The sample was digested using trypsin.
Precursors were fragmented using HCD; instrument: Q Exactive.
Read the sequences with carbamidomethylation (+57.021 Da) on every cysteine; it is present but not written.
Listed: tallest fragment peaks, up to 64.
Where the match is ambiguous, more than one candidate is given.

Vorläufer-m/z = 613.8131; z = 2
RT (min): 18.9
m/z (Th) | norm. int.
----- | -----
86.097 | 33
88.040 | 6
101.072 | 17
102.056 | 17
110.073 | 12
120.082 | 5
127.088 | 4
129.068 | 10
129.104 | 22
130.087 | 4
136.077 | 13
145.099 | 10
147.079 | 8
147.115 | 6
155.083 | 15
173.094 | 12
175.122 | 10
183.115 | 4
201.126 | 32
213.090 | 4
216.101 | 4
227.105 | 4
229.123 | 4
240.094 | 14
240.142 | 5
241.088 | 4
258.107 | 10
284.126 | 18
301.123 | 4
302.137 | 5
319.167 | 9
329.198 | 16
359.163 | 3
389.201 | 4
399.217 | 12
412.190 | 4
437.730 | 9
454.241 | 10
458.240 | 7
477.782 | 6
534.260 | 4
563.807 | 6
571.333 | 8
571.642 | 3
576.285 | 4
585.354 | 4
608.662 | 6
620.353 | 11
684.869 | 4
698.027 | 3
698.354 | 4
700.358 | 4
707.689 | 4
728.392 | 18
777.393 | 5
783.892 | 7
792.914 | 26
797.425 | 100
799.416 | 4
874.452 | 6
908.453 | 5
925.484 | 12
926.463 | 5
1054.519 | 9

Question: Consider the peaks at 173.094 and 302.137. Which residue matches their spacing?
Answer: The interval measures 129.043 and matches glutamate (E), residue mass 129.043.

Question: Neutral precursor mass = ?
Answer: 1225.612 Da, where the mass equals 2 times (m/z − 1.00728).

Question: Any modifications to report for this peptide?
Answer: Modifications to report: none.

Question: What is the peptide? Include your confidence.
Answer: ATEQPELEGPR
Assignment confidence: 99%

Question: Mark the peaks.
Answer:
y7: 797.425
immonium L/I: 86.097
b3-H2O: 284.126
immonium E: 102.056
immonium Q: 101.072
y3: 329.198
b2-H2O: 155.083
y8: 925.484
b2: 173.094
y7++: 399.217
y1: 175.122
y8-H2O++: 454.241
a2: 145.099
y9: 1054.519
y5: 571.333
y4: 458.240
y8-NH3: 908.453
b3: 302.137
y6: 700.358
internal PE: 227.105
b4-H2O: 412.190
internal TEQ: 359.163